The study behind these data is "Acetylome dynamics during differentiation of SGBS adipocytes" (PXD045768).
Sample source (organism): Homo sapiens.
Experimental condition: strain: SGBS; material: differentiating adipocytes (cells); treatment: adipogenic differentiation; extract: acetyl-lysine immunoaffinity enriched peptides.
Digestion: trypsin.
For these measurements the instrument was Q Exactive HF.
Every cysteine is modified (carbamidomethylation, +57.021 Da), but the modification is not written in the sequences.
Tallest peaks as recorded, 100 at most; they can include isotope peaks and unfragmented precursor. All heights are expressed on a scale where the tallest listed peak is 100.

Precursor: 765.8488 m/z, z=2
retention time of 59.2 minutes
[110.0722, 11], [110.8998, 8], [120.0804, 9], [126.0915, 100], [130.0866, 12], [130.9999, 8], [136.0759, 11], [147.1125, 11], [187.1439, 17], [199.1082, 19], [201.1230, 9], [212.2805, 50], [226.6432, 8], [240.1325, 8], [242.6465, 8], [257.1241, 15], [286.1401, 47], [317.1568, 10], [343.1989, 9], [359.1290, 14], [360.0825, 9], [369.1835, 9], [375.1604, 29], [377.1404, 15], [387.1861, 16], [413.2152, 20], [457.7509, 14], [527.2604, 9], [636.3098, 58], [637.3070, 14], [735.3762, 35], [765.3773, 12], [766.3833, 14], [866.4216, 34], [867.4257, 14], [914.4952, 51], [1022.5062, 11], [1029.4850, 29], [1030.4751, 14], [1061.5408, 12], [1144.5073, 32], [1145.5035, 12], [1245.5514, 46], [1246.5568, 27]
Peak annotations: Imm-K(ac)-17 (126.0915), Imm-Y (136.0759), b2 (286.1401), b3 (387.1861), y6 (636.3098), y7 (735.3762), y8 (866.4216), y8 13C (867.4257), y9 (1029.4850), y10 (1144.5073), y10 13C (1145.5035), y11 (1245.5514), y11 13C (1246.5568)
Candidate peptides:
1. DK[Acetyl]TDYMVGSYGPR	99%
Modifications: acetylation on K2
Chemical formula: C66H99N17O23S
Precursor error: +0.7 ppm
Cleavages seen: 6 of 12
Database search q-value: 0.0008
Protein match: Rho GDP-dissociation inhibitor 1 (ARHGDIA, P52565)
Precursor neutral mass: 1529.683 Da
Termini: one end was not made by the enzyme
Residues whose order the peaks leave open: D1-K2, G8-R13